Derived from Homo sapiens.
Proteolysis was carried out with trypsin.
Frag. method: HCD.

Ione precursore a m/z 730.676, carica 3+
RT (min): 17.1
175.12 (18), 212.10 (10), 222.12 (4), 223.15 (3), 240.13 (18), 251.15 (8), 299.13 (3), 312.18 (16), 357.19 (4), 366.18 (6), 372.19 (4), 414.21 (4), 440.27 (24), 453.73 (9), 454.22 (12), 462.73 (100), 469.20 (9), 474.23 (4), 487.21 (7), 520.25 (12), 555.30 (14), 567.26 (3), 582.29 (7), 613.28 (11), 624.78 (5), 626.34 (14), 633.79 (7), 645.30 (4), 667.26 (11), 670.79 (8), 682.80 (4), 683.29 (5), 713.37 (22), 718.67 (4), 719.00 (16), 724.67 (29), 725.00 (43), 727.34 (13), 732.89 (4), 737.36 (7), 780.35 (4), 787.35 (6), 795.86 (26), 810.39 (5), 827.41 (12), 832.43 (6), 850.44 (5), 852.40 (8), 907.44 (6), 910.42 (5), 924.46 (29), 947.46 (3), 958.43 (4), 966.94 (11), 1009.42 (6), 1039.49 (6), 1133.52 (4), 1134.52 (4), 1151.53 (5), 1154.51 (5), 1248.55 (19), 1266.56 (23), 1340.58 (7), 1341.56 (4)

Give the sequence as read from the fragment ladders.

Precursor at m/z 730.676 and 3+, hence neutral mass 2189.006 Da.

The y series is read from the C-terminus and starts from water plus a proton (19.018):
y1 175.12: +156.10 = R
y2 312.18: +137.06 = H
y3 440.27: +128.09 = K
y4 555.30: +115.03 = D
y5 626.34: +71.04 = A
y6 713.37: +87.03 = S
y7 827.41: +114.04 = N
y8 924.46: +97.05 = P
y9 1039.49: +115.03 = D
y10 1154.51: +115.02 = D
y? 1340.58: +186.07 = a gap that may be W, or A + D, or E + G (this step gives no order)
Taking the last y ion from MH+ leaves 849.43 = a stretch that the mass alone does not identify

b ions: N-terminus first, starting mass one proton (1.007):
b? 372.19: +371.18 = a stretch that the mass alone does not identify
b? 487.21: +115.02 = D
b? 737.36: +250.15 = a gap that may be H + L/I (this step gives no order)
b? 850.44: +113.08 = L/I
b? 1151.53: +301.09 = a gap that may be D + W (this step gives no order)
b? 1266.56: +115.03 = D

What the steps support is [371.18]D[250.15]L[186.07]DDPNSADKHR; they leave the rest open. Read L as L or I.

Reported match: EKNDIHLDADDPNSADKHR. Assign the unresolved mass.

Gap 371.18 -> EKN (371.180)
Gap 250.15 -> IH (250.143)
Gap 186.07 -> DA (186.064)
Total: 2189.010 Da calculated, 2189.006 Da from the precursor.

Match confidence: 99%
Interpreted peaks: 175.12: y1, 212.10: internal-PN, 223.15: internal-IH-CO, 240.13: b2-H2O, 251.15: internal-IH, 299.13: internal-PNS, 312.18: y2, 357.19: y6++, 366.18: internal-DIH, 372.19: b3, 414.21: y7++, 440.27: y3, 453.73: y8-H2O++, 454.22: y8-NH3++, 462.73: y8++, 469.20: b4-H2O, 474.23: b8-H2O++, 487.21: b4, 520.25: y9++, 555.30: y4, 567.26: b10-H2O++, 582.29: b5-H2O, 613.28: y11++, 624.78: b11-H2O++, 626.34: y5, 633.79: b11++, 670.79: y12++, 713.37: y6, 724.67: prec-H2O+++, 725.00: prec-NH3+++, 727.34: y13++, 737.36: b6, 787.35: y14-NH3++, 795.86: y14++, 810.39: y7-NH3, 827.41: y7, 832.43: b7-H2O, 850.44: b7, 852.40: y15++, 907.44: y8-NH3, 924.46: y8, 947.46: b8-H2O, 958.43: y17-NH3++, 966.94: y17++, 1039.49: y9, 1133.52: b10-H2O, 1134.52: b10-NH3, 1151.53: b10, 1154.51: y10, 1248.55: b11-H2O, 1266.56: b11, 1340.58: y12